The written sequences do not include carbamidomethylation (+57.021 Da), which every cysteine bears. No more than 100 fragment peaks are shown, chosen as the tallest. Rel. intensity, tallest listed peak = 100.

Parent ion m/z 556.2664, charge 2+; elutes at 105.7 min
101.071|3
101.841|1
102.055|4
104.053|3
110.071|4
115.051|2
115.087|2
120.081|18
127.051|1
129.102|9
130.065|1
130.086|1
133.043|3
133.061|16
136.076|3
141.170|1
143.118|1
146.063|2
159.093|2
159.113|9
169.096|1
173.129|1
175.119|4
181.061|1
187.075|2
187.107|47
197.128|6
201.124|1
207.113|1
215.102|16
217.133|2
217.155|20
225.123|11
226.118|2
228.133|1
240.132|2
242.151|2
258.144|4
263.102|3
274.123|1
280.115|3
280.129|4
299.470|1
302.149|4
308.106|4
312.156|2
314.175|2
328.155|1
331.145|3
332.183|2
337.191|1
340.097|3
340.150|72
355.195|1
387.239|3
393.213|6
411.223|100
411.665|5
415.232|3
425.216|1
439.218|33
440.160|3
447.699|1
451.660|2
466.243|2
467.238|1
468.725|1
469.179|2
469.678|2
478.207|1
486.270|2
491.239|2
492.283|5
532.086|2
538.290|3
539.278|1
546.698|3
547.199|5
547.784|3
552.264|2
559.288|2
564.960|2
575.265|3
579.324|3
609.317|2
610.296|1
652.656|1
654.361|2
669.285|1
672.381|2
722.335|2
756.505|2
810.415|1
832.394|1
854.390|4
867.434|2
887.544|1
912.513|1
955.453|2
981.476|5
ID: SVAPFGLCFN
Match probability: 0.99
Formula: C51H74N12O14S
Monoisotopic mass: 1110.5168 Da
Precursor mass error: +1.3 ppm
Bond coverage: 7 of 9
Termini: one end was not made by the enzyme
Residues the ladder does not order: S1-V2, F5-G6
Fragment annotation: 115.051: y1-H2O, 120.081: imm. F, 133.043: imm. C(cam), 133.061: y1, 159.113: a2, 169.096: b2-H2O, 187.107: b2, 240.132: b3-H2O, 258.144: b3, 263.102: y2-NH3, 280.129: y2, 302.149: int(PFG), 331.145: int(GLC), 337.191: b4-H2O, 355.195: b4, 415.232: int(VAPF), 440.160: y3, 559.288: b6, 575.265: int(PFGLC), 654.361: b7-H2O, 722.335: int(PFGLCF), 832.394: b8, 854.390: y7

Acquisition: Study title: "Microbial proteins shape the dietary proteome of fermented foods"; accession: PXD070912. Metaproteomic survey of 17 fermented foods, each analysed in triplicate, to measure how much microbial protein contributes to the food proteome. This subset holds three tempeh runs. Digestion enzyme: trypsin. MS/MS on Orbitrap Exploris 480, fragmentation by HCD.